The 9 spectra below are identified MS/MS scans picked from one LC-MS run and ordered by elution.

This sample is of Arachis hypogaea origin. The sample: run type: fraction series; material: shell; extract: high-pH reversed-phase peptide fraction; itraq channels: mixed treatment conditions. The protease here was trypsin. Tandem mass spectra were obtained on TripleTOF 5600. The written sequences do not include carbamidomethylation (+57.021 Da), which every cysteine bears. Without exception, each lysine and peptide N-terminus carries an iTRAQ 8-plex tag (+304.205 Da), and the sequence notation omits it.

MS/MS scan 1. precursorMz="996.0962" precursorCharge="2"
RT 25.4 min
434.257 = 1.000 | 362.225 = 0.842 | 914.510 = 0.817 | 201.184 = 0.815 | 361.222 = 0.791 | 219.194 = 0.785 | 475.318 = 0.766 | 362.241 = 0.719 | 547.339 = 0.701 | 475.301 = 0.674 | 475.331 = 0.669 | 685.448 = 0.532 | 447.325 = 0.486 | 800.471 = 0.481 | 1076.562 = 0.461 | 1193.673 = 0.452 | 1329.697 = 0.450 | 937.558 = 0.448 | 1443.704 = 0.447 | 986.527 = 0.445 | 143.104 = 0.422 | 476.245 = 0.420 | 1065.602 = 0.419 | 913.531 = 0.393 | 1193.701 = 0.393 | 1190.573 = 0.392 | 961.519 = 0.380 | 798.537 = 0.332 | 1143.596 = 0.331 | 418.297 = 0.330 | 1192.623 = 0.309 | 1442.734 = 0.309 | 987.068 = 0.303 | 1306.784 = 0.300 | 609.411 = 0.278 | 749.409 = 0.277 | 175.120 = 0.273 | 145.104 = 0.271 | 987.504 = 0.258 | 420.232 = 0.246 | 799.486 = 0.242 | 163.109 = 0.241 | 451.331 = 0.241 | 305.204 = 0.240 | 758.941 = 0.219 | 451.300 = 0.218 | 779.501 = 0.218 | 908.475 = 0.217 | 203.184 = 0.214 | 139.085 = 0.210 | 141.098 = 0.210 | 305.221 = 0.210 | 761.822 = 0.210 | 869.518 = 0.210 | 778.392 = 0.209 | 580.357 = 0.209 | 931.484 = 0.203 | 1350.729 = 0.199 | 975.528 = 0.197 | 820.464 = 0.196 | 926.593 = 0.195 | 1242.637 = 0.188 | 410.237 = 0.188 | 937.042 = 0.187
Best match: GIPIIGAGAGTGISAK
Reliability: high, 90%
Precursor mass error: -12.9 ppm; Share of listed intensity explained: 21%; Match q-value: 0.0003; Order not fixed by the main ion series: P3-I4, G6-A7, G8-A9, G10-T11, G12-K16
Assigned peaks:
  362.241 b1
  447.325 a2
  475.318 b2
  685.448 b4
  758.941 y14++
  779.501 y5
  798.537 b5
  926.593 b7
  937.558 y7
  1065.602 y9
  1193.673 y11
  1306.784 y12

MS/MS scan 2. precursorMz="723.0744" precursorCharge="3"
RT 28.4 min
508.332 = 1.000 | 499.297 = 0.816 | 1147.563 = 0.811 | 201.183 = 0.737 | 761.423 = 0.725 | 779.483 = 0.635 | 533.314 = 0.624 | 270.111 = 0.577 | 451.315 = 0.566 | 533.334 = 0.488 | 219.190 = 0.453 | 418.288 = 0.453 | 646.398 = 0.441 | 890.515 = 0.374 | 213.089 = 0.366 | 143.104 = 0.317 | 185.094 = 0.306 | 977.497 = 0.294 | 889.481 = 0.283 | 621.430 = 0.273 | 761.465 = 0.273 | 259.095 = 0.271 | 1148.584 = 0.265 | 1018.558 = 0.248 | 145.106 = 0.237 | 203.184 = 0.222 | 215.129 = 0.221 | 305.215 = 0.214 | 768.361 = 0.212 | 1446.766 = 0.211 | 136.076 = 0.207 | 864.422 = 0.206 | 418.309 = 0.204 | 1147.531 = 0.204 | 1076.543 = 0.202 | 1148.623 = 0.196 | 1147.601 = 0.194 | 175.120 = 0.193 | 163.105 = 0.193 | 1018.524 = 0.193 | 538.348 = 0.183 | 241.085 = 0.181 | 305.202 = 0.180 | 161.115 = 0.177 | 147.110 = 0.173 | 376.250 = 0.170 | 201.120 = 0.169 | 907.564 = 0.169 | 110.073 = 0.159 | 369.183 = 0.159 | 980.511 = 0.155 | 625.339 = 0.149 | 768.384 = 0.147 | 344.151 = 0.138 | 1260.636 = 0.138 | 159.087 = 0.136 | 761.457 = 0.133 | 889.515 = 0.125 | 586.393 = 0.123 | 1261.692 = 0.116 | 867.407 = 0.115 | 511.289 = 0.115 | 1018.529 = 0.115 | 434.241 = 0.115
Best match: IDIDQEEIQGTLGK
Reliability: very high, 99%
Precursor mass error: +0.9 ppm; Share of listed intensity explained: 36%; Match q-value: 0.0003; Order not fixed by the main ion series: G10-L12
Assigned peaks:
  418.288 b1
  451.315 y1
  508.332 y2
  533.314 b2
  646.398 b3
  761.423 b4
  761.465 y5-H2O
  779.483 y5
  889.481 b5
  889.515 y6-H2O
  890.515 y6-NH3
  1018.529 b6
  1147.563 b7
  1260.636 b8
  1261.692 y9-NH3

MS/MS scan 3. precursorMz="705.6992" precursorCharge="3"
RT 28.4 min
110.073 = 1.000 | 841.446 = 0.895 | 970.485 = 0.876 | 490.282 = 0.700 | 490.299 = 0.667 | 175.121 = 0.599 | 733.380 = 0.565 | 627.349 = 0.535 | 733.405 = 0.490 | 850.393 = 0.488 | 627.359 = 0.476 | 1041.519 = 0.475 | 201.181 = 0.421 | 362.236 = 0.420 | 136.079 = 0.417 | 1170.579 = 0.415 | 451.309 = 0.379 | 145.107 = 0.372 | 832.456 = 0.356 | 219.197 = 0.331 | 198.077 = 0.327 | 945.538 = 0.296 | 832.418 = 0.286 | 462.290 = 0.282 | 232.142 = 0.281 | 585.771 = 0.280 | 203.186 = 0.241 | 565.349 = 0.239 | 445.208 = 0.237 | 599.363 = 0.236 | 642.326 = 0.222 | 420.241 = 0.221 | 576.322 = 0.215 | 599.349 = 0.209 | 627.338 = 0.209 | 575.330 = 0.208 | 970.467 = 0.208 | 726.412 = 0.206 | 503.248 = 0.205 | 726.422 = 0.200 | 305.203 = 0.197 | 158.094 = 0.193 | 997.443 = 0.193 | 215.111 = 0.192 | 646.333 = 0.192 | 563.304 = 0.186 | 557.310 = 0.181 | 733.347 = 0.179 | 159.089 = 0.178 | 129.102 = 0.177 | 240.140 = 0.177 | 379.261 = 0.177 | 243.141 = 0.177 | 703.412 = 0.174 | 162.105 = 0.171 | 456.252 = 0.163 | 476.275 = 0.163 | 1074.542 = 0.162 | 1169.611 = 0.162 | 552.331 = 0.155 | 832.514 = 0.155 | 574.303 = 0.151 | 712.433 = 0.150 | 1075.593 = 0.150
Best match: GQHVDEAELVSALTEGR
Reliability: very high, 99%
Precursor mass error: -7.2 ppm; Share of listed intensity explained: 46%; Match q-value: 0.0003; Order not fixed by the main ion series: S11-E15
Assigned peaks:
  110.073 H immonium
  158.094 y1-NH3
  175.121 y1
  215.111 y2-NH3
  232.142 y2
  362.236 b1
  445.208 y4-NH3
  462.290 a2
  490.299 b2
  557.310 y5-H2O
  599.363 a3
  627.349 b3
  642.326 b9++
  726.422 b4
  733.380 y7
  832.456 y8
  841.446 b5
  945.538 y9
  970.485 b6
  1041.519 b7
  1170.579 b8

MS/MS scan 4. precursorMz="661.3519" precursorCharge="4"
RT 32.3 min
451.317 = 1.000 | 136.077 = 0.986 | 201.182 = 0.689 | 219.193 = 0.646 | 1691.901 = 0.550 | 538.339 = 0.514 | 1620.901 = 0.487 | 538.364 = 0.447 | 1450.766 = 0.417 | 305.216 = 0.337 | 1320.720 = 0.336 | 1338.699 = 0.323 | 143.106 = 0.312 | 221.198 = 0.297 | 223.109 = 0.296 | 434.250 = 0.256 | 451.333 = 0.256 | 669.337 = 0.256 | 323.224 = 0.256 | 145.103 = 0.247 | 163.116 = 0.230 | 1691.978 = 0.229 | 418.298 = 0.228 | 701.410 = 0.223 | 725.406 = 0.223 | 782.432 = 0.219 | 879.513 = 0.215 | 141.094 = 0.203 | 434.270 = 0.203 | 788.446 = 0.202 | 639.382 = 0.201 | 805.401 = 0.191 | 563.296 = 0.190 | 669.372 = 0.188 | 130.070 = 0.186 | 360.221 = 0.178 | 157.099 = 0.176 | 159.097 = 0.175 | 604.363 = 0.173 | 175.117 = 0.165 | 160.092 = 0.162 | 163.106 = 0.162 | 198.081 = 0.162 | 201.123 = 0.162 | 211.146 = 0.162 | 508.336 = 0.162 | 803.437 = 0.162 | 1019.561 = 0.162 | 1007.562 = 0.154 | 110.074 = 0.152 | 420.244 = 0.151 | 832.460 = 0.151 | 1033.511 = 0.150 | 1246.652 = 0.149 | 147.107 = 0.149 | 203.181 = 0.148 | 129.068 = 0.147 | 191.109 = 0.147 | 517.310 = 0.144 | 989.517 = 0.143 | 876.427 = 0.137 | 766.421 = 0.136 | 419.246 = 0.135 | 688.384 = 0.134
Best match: EGYTLRPTDLLGAYSYSK
Reliability: high, 90%
Precursor mass error: -16.2 ppm; Share of listed intensity explained: 32%; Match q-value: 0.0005; Order not fixed by the main ion series: G2-D9
Assigned peaks:
  136.077 Y immonium
  434.250 b1
  451.317 y1
  538.339 y2
  669.337 b9++
  701.410 y3
  782.432 b11++
  788.446 y4
  1007.562 b6-NH3
  1450.766 b10
  1620.901 b12
  1691.901 b13

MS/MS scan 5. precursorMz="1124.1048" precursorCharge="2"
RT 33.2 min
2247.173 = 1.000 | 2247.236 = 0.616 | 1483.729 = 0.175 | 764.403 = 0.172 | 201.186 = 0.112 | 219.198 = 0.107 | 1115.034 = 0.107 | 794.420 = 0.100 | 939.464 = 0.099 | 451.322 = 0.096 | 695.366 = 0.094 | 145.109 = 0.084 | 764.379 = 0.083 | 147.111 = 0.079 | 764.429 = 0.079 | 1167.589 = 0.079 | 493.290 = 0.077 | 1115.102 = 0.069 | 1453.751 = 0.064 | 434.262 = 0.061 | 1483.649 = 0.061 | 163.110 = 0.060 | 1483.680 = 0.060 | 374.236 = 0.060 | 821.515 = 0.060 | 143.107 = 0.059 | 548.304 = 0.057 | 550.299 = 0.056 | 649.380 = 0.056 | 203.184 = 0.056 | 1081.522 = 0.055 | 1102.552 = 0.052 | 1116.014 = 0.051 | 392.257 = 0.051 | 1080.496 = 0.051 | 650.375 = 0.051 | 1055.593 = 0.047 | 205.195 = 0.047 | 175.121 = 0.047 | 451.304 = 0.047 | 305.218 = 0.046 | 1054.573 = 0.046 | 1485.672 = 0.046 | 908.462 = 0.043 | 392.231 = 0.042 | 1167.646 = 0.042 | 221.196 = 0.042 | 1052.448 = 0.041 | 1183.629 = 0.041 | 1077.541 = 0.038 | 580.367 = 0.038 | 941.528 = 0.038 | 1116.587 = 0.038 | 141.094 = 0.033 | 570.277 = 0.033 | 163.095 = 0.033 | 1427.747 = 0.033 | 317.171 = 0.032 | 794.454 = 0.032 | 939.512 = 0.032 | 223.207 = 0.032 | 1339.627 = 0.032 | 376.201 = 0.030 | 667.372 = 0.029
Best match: ENFVFLEQDQLEK
Reliability: high, 90%
Precursor mass error: -4.2 ppm; Share of listed intensity explained: 25%; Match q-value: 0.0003; Order not fixed by the main ion series: Q8-D9, Q10-L11
Assigned peaks:
  434.262 b1
  451.322 y1
  548.304 b2
  580.367 y2
  667.372 a3
  695.366 b3
  794.420 b4
  821.515 y4
  941.528 b5
  1054.573 b6
  1115.102 precursor-H2O++
  1183.629 b7
  2247.236 precursor

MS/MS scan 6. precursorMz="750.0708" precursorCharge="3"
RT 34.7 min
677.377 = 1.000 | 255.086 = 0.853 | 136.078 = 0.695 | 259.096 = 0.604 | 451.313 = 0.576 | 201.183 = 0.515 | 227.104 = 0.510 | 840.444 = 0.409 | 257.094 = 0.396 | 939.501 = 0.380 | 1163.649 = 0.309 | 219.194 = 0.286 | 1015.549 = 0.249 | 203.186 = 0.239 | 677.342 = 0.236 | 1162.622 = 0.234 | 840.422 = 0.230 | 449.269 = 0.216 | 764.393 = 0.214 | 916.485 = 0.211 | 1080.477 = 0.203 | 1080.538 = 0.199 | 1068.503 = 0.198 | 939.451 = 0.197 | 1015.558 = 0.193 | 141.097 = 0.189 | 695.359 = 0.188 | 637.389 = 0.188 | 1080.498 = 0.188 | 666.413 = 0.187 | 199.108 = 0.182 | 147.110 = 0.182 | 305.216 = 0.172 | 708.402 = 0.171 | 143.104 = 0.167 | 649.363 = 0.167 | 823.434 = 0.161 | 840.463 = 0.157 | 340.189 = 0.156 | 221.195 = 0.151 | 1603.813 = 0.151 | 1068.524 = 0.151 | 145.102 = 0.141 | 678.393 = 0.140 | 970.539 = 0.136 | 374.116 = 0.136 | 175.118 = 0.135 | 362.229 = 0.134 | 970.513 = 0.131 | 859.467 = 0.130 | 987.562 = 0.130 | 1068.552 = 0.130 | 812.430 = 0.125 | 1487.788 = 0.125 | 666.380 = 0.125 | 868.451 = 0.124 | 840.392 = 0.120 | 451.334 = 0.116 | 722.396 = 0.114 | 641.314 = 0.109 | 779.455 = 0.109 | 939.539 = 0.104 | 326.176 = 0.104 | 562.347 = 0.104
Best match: GSIDYVPELFDEQK
Reliability: very high, 99%
Precursor mass error: +0.9 ppm; Share of listed intensity explained: 27%; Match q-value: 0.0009; Order not fixed by the main ion series: P7-L9, E12-Q13
Assigned peaks:
  136.078 Y immonium
  362.229 b1
  449.269 b2
  451.313 y1
  562.347 b3
  677.377 b4
  708.402 y3
  823.434 y4
  840.444 b5
  939.501 b6
  970.513 y5
Another precursor seems to contribute: NVFGHGVFPEVDATNLYYGGTK [z=4] - b5 859.467, b6 916.485, b7 1015.558, b8 1162.622, b11 1487.788

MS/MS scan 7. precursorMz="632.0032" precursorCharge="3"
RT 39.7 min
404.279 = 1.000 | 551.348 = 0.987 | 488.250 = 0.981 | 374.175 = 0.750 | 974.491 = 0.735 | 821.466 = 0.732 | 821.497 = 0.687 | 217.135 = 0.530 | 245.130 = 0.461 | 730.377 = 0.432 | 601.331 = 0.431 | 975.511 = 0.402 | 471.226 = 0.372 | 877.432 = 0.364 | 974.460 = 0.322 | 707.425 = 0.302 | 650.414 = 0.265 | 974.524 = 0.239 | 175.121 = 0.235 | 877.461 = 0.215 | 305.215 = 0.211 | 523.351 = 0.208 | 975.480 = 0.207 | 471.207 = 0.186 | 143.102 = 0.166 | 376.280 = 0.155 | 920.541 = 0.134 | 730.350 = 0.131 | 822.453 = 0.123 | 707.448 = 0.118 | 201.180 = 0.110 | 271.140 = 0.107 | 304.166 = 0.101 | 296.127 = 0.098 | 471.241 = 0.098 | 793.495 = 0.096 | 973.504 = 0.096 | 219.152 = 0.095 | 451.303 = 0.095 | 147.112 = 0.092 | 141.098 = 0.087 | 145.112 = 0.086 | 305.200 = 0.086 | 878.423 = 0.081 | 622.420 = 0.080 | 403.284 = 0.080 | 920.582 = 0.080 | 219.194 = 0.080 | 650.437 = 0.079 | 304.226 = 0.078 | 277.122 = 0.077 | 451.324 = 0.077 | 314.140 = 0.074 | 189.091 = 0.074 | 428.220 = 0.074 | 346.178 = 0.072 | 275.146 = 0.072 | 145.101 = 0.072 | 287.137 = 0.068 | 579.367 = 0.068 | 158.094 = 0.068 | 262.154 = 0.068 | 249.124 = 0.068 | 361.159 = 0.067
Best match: VFVGNVPFEIPSER
Reliability: very high, 99%
Precursor mass error: -22.4 ppm; Share of listed intensity explained: 59%; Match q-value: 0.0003; Order not fixed by the main ion series: P11-S12
Assigned peaks:
  158.094 y1-NH3
  175.121 y1
  217.135 internal PF-CO
  245.130 internal PF
  271.140 internal VGN
  287.137 y2-NH3
  304.166 y2
  305.215 cleaved tag
  376.280 a1
  404.279 b1
  471.226 y4-NH3
  488.250 y4
  523.351 a2
  551.348 b2
  601.331 y5
  622.420 a3
  650.414 b3
  707.448 b4
  730.377 y6
  821.497 b5
  877.432 y7
  920.541 b6
  974.491 y8

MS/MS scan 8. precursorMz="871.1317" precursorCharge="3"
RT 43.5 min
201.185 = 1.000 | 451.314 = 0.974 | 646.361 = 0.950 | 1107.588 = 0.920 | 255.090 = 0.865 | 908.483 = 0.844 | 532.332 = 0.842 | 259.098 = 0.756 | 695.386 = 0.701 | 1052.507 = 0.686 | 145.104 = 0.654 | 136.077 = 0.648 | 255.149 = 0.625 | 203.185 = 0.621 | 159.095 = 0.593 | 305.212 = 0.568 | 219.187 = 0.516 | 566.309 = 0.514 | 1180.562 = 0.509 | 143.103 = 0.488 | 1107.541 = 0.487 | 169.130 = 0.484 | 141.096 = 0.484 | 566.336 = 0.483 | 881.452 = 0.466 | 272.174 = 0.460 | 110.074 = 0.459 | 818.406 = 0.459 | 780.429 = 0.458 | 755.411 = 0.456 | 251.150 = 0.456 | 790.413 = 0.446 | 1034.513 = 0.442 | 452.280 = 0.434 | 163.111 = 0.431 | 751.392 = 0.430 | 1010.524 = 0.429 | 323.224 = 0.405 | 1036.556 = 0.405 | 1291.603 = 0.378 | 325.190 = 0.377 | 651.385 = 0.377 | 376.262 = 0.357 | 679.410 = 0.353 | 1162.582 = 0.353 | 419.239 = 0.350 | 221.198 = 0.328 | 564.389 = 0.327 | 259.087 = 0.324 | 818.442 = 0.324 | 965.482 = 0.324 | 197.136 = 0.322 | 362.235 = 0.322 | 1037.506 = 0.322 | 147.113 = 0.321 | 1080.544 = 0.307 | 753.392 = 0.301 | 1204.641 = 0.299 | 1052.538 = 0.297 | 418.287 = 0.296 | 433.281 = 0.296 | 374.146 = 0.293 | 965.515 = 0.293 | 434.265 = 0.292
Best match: FNLNDAGAPVQQSFGDLNFPR
Reliability: very high, 99%
Precursor mass error: +22.9 ppm; Share of listed intensity explained: 31%; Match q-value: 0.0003; Order not fixed by the main ion series: N2-L3, N4-D5, A6-G7, V10-Q11, G15-D16, L17-N18, P20-R21
Assigned peaks:
  255.149 y2-NH3
  272.174 y2
  305.212 cleaved tag
  419.239 y3
  452.280 b1
  646.361 y5
  679.410 b3
  818.406 y7
  908.483 b5
  965.482 y8
  1034.513 y9-H2O
  1036.556 b7
  1052.507 y9
  1080.544 y20++
  1107.588 b8
  1162.582 y10-H2O
  1180.562 y10
  1204.641 b9
  1291.603 y11-NH3

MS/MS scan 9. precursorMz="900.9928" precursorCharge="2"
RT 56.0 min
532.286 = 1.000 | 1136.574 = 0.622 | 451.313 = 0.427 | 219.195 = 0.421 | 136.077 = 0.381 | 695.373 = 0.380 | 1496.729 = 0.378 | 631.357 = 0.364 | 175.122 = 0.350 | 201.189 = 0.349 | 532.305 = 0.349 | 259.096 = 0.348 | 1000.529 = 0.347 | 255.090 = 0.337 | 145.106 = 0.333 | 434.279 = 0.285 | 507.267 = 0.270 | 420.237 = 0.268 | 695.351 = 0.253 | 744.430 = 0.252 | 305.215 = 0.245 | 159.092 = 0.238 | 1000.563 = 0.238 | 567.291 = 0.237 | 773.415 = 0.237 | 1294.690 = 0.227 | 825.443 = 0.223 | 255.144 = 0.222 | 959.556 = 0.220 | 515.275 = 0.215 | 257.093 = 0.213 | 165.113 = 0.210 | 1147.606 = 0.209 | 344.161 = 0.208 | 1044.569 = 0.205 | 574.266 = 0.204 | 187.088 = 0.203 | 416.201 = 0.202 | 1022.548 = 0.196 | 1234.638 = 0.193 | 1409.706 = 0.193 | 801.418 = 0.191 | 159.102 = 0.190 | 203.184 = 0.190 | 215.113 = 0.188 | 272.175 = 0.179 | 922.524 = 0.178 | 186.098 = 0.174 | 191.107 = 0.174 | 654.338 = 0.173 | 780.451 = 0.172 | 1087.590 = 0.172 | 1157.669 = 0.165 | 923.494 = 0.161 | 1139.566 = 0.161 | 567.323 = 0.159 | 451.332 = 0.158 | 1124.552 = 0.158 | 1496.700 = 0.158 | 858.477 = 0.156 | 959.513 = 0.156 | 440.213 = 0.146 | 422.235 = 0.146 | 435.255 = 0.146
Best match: SDFFPGLGWMLAR
Reliability: high, 90%
Precursor mass error: +20.8 ppm; Share of listed intensity explained: 17%; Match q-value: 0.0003; Order not fixed by the main ion series: P5-A12
Assigned peaks:
  159.092 W immonium
  175.122 y1
  305.215 cleaved tag
  507.267 b2
  654.338 b3
  773.415 a4
  801.418 b4
  1000.529 y9
  1147.606 y10
  1294.690 y11
  1409.706 y12
Another precursor seems to contribute: FDGAINVDVTEFQTNLVPYPR [z=3] - y4 532.286, y5 631.357, y7 858.477, y9 1087.590